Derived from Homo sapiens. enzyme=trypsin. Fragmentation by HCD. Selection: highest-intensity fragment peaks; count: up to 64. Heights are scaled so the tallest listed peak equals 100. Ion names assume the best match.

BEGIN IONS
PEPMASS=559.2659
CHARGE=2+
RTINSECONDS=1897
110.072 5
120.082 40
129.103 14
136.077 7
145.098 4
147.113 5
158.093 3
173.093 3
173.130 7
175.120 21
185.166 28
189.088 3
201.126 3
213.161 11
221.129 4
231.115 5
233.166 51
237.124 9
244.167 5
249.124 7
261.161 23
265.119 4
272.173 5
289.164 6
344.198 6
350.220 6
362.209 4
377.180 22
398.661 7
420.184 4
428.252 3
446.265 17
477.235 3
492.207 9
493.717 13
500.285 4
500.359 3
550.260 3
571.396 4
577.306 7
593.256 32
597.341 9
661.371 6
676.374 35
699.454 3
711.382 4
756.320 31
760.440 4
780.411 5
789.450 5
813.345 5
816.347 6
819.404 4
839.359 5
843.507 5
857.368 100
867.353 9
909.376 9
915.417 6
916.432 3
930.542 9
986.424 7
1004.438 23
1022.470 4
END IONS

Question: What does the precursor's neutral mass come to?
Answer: 1116.517 Da = 2 × (m/z − 1.00728).

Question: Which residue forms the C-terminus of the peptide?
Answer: Arginine, symbol R.

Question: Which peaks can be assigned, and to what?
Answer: y1+ = 175.120, y3+ = 377.180, y4+ = 492.207, y5+ = 593.256, y6+ = 756.320, y7+ = 857.368, y8+ = 1004.438, b2+ = 261.161, b3+ = 362.209, y1-NH3+ = 158.093, y7-H2O+ = 839.359, y7-H2O++ = 420.184, y8-H2O+ = 986.424, y8-H2O++ = 493.717, b3-H2O+ = 344.198, a2+ = 233.166, parent-H2O++ = 550.260, FT-CO internal = 221.129, FT-H2O internal = 231.115, TY-CO internal = 237.124, FT internal = 249.124, TY internal = 265.119, Imm-F = 120.082, Imm-Y = 136.077

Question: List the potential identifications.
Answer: IFTYTDSDR (confidence 0.99)